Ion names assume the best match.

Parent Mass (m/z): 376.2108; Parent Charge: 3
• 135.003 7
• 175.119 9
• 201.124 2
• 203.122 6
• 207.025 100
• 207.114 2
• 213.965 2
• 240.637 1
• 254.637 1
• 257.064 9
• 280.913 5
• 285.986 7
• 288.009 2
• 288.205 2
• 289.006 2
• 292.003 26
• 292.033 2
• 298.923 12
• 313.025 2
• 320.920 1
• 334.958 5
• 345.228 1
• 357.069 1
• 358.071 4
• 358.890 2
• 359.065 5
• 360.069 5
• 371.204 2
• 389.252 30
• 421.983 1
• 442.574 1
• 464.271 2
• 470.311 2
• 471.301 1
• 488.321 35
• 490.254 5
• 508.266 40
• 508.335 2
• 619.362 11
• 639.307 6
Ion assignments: y1 (175.119) | int. VT (201.124) | b4²⁺ (254.637) | y2 (288.205) | b3 (371.204) | y3 (389.252) | y4-H2O (470.311) | y4-NH3 (471.301) | y4 (488.321) | b4-H2O (490.254) | b4 (508.266) | y5 (619.362) | b5 (639.307)
Rank 1: VRDHMVTLR - confident
Calculated mass: 1125.6077 Da
Precursor mass error: +2.5 ppm
Matched intensity: 41%
Protein: SANT and BTB domain regulator of class switch recombination (SANBR, Q6NSI8)
Location: 459-467
Organism: Homo sapiens
Neutral mass: 1125.611 Da

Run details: This one is from Homo sapiens. Protease used: trypsin. The data were collected using HCD fragmentation.